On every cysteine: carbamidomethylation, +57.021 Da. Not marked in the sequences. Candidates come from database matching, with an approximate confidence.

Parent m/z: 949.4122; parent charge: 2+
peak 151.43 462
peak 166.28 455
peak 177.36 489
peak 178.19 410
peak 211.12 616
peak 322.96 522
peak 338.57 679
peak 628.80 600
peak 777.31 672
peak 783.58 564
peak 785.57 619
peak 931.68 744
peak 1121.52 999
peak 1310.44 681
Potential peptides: {"ARPPGGGAAPCEPGCQCR": "toss-up, 60%"}
Matched peaks: 211.12 = b2-NH3 | 777.31 = y6 | 1121.52 = b12

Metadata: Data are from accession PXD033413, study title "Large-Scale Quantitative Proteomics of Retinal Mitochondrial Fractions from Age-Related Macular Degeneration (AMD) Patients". The sample derives from Homo sapiens. Experimental condition: material: retinal pigment epithelium, organelle-enriched fraction; clinical group: early AMD (Minnesota Grading System stage 2). Proteins were cut into peptides with trypsin. Instrument | Orbitrap Fusion Lumos.